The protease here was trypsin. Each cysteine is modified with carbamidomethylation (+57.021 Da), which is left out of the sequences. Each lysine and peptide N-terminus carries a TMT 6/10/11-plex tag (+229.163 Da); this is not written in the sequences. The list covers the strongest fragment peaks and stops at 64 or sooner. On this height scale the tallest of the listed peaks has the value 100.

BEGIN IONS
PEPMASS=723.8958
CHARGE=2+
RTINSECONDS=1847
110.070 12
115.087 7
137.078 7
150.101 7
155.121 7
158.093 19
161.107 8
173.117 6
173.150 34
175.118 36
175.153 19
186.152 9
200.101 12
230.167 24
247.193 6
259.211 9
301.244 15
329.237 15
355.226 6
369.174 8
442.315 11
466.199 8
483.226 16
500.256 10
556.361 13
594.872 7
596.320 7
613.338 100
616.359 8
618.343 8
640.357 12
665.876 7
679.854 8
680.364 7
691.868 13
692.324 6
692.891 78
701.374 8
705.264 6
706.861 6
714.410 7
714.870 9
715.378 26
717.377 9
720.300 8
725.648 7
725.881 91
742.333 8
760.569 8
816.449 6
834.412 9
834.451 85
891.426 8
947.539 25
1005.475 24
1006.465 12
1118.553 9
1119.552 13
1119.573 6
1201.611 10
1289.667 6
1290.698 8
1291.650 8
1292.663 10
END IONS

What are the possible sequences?
  VINYDLPNNR (very high, 99%)

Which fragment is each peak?
y1-NH3 158.093 | y1 175.118 | cleaved tag 230.167 | a1 301.244 | b1 329.237 | b2 442.315 | y4-NH3 483.226 | y4 500.256 | b3 556.361 | y5-NH3 596.320 | y5 613.338 | parent-NH3^2 715.378 | b5-H2O 816.449 | b5 834.451 | y7 891.426 | b6 947.539 | y8 1005.475 | y9 1118.553